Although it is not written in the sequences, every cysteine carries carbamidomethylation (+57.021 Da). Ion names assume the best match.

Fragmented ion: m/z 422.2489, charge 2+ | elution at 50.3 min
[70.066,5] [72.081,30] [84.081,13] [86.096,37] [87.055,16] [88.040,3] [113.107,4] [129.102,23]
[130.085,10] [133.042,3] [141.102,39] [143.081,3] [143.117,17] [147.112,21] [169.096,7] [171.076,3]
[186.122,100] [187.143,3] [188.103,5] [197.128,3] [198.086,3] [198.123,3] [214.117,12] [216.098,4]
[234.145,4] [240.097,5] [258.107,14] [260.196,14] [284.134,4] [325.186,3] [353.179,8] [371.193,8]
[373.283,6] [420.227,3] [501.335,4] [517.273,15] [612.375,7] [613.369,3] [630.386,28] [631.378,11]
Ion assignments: 147.112 -> y_1 +K; 260.196 -> y_2 +L; 373.283 -> y_3 +L; 501.335 -> y_4 +Q; 129.102 -> y_1-H2O; 130.085 -> y_1-NH3; 72.081 -> Imm-V; 84.081 -> Imm-K-NH3; 86.096 -> Imm-L/I; 87.055 -> Imm-N
Rank 1: EVNQLLK
How sure: confident
Mods: none | Elemental formula: C37H66N10O12 | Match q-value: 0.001 | Observed mass: 842.483 Da | Residues whose order the peaks leave open: E1-N3

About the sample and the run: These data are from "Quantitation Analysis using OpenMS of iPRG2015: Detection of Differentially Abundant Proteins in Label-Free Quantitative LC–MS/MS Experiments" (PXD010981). Sample from Saccharomyces cerevisiae. Benchmark study testing how statistical analysis affects the detection of differentially abundant proteins in label-free LC-MS/MS. Four samples with a constant yeast tryptic digest background were spiked with six proteins at different known amounts, and each sample was analysed in three acquisitions. This project holds the OpenMS analysis exported to mzTab. Recorded for this sample: strain: S288c (ATCC 204508); material: tryptic digest of whole cells with spiked-in protein digests; spike-in mixture: sample 1. Cleavage enzyme: trypsin. Instrument and fragmentation method: Q Exactive, HCD.